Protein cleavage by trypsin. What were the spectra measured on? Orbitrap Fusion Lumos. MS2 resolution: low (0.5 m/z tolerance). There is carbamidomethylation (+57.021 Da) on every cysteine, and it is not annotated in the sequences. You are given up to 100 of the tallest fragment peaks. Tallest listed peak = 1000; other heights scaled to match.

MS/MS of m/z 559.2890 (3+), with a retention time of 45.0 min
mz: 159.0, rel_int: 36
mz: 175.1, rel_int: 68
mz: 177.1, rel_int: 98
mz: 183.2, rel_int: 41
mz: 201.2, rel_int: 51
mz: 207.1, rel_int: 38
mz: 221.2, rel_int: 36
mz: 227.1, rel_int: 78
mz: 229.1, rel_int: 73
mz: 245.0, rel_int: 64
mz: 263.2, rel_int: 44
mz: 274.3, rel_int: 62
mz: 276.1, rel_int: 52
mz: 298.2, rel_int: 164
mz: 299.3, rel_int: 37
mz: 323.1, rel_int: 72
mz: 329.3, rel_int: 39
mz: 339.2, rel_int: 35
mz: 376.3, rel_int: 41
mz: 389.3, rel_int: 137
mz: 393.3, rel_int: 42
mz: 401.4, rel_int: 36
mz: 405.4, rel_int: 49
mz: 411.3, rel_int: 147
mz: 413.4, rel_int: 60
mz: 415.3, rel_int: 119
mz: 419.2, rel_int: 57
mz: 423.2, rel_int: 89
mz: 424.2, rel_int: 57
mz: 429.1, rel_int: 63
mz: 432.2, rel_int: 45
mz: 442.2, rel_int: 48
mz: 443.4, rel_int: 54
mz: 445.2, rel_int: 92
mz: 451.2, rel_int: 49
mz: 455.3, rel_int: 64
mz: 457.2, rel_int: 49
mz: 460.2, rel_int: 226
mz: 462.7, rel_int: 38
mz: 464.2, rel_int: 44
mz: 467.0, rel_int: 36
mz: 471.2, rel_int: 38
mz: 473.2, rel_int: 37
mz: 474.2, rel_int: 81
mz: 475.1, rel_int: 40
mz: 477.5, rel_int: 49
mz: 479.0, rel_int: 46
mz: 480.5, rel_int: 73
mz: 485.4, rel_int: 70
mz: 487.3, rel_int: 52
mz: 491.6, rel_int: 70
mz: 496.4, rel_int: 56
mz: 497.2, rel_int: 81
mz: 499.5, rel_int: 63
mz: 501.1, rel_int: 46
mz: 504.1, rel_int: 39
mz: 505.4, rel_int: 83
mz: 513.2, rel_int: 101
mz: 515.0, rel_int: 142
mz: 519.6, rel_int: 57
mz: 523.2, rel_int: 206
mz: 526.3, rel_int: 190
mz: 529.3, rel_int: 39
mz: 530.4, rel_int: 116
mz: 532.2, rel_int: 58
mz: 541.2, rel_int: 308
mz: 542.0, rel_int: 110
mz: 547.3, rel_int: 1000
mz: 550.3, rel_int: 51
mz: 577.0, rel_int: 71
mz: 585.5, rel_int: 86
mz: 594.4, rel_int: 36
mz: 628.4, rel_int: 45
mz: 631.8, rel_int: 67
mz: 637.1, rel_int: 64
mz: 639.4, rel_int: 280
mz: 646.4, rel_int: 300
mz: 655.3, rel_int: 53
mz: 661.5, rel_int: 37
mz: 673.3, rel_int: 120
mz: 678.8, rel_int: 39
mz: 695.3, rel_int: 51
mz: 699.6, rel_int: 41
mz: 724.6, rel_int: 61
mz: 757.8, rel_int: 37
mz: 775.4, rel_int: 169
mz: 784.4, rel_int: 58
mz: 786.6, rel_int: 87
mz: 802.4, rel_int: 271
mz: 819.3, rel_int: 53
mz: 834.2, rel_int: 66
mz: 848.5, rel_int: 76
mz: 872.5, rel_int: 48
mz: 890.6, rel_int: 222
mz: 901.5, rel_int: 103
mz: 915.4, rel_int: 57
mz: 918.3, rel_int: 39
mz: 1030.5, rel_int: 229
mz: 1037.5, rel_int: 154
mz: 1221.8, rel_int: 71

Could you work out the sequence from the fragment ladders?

Precursor: m/z 559.2890; charge: 3+; neutral mass: 1674.845 Da.

y series from the C-terminal end, starting value H2O + H+ (19.018):
y1 175.1: +156.1 = R
y2 276.1: +101.0 = T
y3 389.3: +113.2 = L/I
y4 460.2: +70.9 = A
y5 547.3: +87.1 = S
y6 646.4: +99.1 = V
y7 775.4: +129.0 = E
y8 890.6: +115.2 = D
y9 1037.5: +146.9 = F
Gap from the last y ion to MH+: 638.4 = a gap (residues unknown)

Take a proton (1.007) as the start and read the b series from the N-terminus:
b2 229.1: +228.1 = possibly D + L/I, or E + V, or M + P, or N + N
b4 455.3: +226.2 = possibly E + P, or L/I + L/I
b5 526.3: +71.0 = A
b6 639.4: +113.1 = L/I
b7 786.6: +147.2 = F
b8 901.5: +114.9 = D
b9 1030.5: +129.0 = E

Combined: [228.1 Da][226.2 Da]ALFDEVSALTR. These steps give only the mass of each gap. I and L are not distinguished.

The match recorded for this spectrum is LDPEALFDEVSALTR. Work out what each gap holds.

228.1 Da is LD, whose residues add up to 228.111.
226.2 Da is PE, whose residues add up to 226.095.
Its calculated mass is 1674.846 Da, and the precursor gives 1674.845.

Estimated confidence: 99%
Peak identities: 175.1 y1, 201.2 a2, 229.1 b2, 276.1 y2, 298.2 a3, 389.3 y3, 455.3 b4, 460.2 y4, 526.3 b5, 529.3 y5-H2O, 547.3 y5, 628.4 y6-H2O, 639.4 b6, 646.4 y6, 775.4 y7, 786.6 b7, 890.6 y8, 901.5 b8, 1030.5 b9, 1037.5 y9